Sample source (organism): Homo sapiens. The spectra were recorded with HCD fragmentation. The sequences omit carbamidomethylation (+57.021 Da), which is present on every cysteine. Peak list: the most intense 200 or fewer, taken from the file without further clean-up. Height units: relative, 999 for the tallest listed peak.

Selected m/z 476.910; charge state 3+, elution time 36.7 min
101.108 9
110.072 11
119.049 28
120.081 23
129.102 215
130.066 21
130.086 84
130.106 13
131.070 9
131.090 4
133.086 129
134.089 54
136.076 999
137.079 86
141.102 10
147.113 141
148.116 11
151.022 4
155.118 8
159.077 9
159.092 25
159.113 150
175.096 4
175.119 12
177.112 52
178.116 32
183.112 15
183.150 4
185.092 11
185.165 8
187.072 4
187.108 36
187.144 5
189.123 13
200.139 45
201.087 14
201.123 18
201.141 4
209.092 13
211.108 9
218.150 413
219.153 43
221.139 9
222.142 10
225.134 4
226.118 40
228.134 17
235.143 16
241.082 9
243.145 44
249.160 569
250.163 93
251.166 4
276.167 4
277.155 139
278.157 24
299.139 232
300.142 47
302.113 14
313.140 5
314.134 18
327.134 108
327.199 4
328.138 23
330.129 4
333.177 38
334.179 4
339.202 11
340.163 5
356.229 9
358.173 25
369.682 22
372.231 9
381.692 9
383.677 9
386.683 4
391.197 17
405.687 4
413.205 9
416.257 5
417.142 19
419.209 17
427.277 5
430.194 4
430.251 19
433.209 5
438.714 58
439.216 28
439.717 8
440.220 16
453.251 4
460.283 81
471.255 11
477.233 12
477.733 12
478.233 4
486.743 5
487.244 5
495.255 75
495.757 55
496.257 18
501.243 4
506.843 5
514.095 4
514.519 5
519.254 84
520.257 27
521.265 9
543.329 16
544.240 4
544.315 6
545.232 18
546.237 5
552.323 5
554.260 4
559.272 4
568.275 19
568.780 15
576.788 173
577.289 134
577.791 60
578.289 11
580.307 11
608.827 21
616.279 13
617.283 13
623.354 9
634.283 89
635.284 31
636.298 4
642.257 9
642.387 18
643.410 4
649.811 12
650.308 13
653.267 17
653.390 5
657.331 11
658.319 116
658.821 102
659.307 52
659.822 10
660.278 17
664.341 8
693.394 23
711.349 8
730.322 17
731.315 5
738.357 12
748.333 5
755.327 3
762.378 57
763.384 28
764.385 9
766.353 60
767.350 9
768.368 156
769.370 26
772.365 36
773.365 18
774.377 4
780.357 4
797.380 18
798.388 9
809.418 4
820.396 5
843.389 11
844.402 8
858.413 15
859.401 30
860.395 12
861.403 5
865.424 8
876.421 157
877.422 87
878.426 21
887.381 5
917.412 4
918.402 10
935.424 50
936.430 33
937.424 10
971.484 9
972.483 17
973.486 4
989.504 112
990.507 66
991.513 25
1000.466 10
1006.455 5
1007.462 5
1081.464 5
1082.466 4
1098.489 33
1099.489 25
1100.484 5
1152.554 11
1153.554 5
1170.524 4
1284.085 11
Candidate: IYYLNKDWDAK, probability 99%
Modifications: none | Calculated monoisotopic mass: 1427.7085 Da | Protein: Egl nine homolog 1 (EGLN1, Q9GZT9) | Observed mass: 1427.708 Da | Order not shown by the fragments: none
Peak identities:
  101.108 immonium K
  129.102 y1-H2O
  130.086 y1-NH3
  130.106 y1-H2O iso1
  131.090 y1-NH3 iso1
  136.076 immonium Y
  137.079 immonium Y iso1
  147.113 y1
  148.116 y1 iso1
  159.077 DA-CO internal
  159.092 immonium W
  187.072 DA internal
  200.139 y2-H2O
  201.123 y2-NH3
  201.141 y2-H2O iso1
  218.150 y2
  219.153 y2 iso1
  228.134 LN internal
  243.145 NK internal
  249.160 a2
  250.163 a2 iso1
  251.166 a2 iso2
  277.155 b2
  278.157 b2 iso1
  299.139 YY-CO internal
  300.142 YY-CO internal iso1
  302.113 DW internal
  327.134 YY internal
  328.138 YY internal iso1
  333.177 y3
  334.179 y3 iso1
  356.229 LNK internal
  358.173 NKD internal
  381.692 y6^2+
  391.197 YLN internal
  417.142 DWD internal
  438.714 y7^2+
  439.216 y10^3+
  440.220 YYL internal
  471.255 LNKD internal
  486.743 y8-NH3^2+
  487.244 y8-NH3^2+ iso1
  495.255 y8^2+
  495.757 y8^2+ iso1
  496.257 y8^2+ iso2
  501.243 y4-H2O
  519.254 y4
  520.257 y4 iso1
  521.265 y4 iso2
  545.232 KDWD internal
  546.237 KDWD internal iso1
  554.260 YYLN internal
  568.275 y9-NH3^2+
  568.780 y9-NH3^2+ iso1
  576.788 y9^2+
  577.289 y9^2+ iso1
  577.791 y9^2+ iso2
  578.289 y9^2+ iso3
  616.279 y5-H2O
  634.283 y5
  635.284 y5 iso1
  649.811 y10-NH3^2+
  650.308 y10-NH3^2+ iso1
  658.319 y10^2+
  658.821 y10^2+ iso1
  762.378 y6
  763.384 y6 iso1
  764.385 y6 iso2
  858.413 y7-H2O
  859.401 y7-NH3
  876.421 y7
  877.422 y7 iso1
  878.426 y7 iso2
  972.483 y8-NH3
  973.486 y8-NH3 iso1
  989.504 y8
  990.507 y8 iso1
  991.513 y8 iso2